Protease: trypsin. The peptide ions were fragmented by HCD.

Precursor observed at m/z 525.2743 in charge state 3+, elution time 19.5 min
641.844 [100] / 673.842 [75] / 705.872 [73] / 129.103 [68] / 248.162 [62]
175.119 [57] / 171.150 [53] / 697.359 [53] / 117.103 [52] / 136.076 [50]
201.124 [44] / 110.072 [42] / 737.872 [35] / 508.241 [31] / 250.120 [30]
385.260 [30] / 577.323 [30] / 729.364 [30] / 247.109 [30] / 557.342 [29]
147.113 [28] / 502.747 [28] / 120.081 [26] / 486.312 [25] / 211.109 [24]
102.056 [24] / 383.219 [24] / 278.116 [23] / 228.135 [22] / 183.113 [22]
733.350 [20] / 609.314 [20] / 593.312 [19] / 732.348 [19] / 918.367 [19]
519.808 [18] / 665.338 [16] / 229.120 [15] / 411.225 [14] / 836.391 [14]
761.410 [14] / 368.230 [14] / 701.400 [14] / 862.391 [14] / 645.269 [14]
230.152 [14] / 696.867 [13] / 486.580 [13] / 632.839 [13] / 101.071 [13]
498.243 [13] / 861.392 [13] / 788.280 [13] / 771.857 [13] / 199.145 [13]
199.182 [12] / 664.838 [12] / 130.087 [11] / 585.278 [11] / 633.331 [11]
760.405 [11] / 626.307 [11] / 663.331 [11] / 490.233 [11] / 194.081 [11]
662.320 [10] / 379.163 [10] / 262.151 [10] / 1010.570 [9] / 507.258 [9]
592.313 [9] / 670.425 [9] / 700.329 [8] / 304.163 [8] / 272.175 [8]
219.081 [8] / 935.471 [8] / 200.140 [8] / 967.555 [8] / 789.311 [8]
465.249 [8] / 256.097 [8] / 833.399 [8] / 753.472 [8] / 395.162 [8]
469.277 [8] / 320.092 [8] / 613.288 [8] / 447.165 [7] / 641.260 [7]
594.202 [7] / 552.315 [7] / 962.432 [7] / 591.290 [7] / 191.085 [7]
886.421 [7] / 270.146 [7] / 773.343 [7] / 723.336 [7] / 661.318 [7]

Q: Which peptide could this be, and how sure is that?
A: VQEDREM[Oxidation]IATPIR
Match probability: 99%
Lower-ranked matches: none

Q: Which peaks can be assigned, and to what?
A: 101.071 [imm Q], 102.056 [imm E], 175.119 [y1], 200.140 [a2], 211.109 [b2-NH3], 228.135 [b2], 270.146 [internal-ATP], 368.230 [y3-NH3], 385.260 [y3], 465.249 [y8-NH3++], 469.277 [y4-NH3], 557.342 [y5], 577.323 [y10-CH4SO++], 609.314 [y10++], 641.844 [y11-CH4SO++], 664.838 [y11-H2O++], 665.338 [y11-H2O++ iso1], 670.425 [y6], 673.842 [y11++], 705.872 [y12-CH4SO++], 729.364 [y12-NH3++], 737.872 [y12++]
Looks chimeric with: QYGDM[Oxidation]VEAYDHAR (3+, m/z 524.23): 383.219 [y3], 498.243 [y4], 732.348 [y6], 861.392 [y7]